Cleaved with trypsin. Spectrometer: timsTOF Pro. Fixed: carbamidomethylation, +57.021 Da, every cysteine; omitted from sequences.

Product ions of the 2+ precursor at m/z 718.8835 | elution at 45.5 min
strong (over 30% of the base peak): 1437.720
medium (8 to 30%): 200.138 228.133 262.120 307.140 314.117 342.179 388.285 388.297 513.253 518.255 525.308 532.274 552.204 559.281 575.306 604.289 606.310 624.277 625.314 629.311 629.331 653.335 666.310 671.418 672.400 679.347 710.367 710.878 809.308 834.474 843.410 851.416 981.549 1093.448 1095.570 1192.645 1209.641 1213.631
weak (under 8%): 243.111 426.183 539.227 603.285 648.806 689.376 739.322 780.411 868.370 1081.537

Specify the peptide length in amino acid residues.
12 residues long.

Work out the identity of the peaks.
388.297: y3+; 671.418: y6+; 834.474: y7+; 981.549: y8+; 1095.570: y9+; 1209.641: y10+; 228.133: b2+; 342.179: b3+; 603.285: b5+; 653.335: y11-NH3++; 200.138: a2+; 710.367: p-NH3++; 525.308: internal PADIK; 539.227: internal NNFY

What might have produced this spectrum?
NLNNFYPADIKK
Certainty: secure

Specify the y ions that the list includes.
y3, y6, y7, y8, y9 and y10.

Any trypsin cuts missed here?
1; cleavage was missed after K11.

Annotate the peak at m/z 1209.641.
The ion observed at m/z 1209.641 is y10+. It represents the last 10 residues (NNFYPADIKK), charge 1+.

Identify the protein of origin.
Uncharacterized protein (BKM63_17995, A0A1J7BPX6), residues 450 to 461; number of other genes with the same peptide: 1.